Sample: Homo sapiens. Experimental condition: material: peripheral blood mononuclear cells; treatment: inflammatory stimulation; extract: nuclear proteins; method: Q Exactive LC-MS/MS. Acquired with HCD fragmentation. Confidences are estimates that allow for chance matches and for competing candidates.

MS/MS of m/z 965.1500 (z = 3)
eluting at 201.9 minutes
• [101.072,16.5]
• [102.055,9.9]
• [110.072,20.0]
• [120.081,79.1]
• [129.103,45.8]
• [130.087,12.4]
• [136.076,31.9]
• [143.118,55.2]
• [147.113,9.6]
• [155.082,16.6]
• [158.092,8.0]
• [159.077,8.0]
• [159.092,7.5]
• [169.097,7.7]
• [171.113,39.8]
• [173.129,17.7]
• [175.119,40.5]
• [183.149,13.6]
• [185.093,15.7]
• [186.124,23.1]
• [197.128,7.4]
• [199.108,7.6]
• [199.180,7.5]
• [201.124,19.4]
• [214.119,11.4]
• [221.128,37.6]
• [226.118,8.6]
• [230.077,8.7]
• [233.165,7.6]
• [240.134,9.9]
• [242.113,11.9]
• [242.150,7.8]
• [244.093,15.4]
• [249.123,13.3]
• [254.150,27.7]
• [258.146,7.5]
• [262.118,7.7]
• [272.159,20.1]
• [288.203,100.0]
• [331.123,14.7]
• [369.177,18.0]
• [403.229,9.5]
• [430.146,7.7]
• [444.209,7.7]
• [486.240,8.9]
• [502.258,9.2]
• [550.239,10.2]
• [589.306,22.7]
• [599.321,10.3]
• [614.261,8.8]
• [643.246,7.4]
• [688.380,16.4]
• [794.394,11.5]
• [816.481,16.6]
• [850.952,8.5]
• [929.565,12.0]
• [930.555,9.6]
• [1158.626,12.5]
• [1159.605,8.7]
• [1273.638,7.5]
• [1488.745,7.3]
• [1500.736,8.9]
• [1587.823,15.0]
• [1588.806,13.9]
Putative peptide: AVTFNDTSDQIISGGIDNDIKVWDLR with an M+1 precursor
Certainty: more likely than not
Not ruled out: AVTFN[Deamidated]DTSDQIISGGIDNDIKVWDLR, less likely
Organism: Homo sapiens; Precursor neutral mass: 2892.428 Da (M+1 peak)
Matched peaks (first sequence):
288.203	y2
120.081	imm. F
143.118	a2
175.119	y1
171.113	b2
221.128	internal-TF-CO
254.150	b3-H2O
589.306	y4
272.159	b3
201.124	internal-VT
173.129	internal-VT-CO
816.481	y6
101.072	imm. Q
688.380	y5
244.093	internal-DQ
1587.823	y14
331.123	internal-NDT
249.123	internal-TF
1158.626	y9
929.565	y7
794.394	y14++
240.134	internal-ISG-H2O
403.229	y3
230.077	internal-ND
850.952	y15++
158.092	y1-NH3
242.150	internal-QI
262.118	internal-FN
444.209	internal-SDQI
1273.638	y10
159.092	imm. W
258.146	internal-ISG